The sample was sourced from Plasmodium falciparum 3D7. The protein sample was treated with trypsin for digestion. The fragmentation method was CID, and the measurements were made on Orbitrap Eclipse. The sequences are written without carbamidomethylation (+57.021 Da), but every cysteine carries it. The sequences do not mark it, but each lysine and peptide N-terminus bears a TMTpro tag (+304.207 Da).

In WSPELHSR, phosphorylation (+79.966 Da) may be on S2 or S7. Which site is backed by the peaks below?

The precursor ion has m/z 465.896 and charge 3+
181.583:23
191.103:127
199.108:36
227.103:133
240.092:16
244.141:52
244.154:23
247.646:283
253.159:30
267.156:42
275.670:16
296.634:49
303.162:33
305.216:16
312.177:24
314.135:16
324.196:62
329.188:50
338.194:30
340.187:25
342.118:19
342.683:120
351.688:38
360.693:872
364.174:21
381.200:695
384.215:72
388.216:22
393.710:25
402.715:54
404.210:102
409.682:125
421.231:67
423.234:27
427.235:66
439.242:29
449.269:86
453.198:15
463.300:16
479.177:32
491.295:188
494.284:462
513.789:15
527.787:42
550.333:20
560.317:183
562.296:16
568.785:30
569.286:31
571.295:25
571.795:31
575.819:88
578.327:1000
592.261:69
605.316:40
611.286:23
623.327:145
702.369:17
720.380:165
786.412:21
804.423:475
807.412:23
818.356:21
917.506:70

The modification is placed on S7, which gives WSPELHS(ph)R. S7 accounts for y6^2 at 409.682, b2 at 578.327 and b4 at 804.423, which S2 cannot do.

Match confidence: confident, 99%
Explained peaks: {"191.103": "y3-H3PO4^2", "199.108": "internal PE-CO", "227.103": "internal PE", "240.092": "y3^2", "244.141": "y2-H3PO4", "247.646": "y4-H3PO4^2", "296.634": "y4^2", "305.216": "intact tag", "314.135": "internal SPE", "340.187": "internal PEL", "342.118": "y2", "360.693": "y6-H3PO4^2", "381.200": "y3-H3PO4", "404.210": "y7-H3PO4^2", "409.682": "y6^2", "453.198": "y7^2", "463.300": "a1", "479.177": "y3", "491.295": "b1", "494.284": "y4-H3PO4", "527.787": "b6^2", "550.333": "a2", "560.317": "b2-H2O", "562.296": "b7-H3PO4^2", "578.327": "b2", "592.261": "y4", "611.286": "b7^2", "623.327": "y5-H3PO4", "720.380": "y6-H3PO4", "786.412": "b4-H2O", "804.423": "b4", "807.412": "y7-H3PO4", "818.356": "y6", "917.506": "b5"}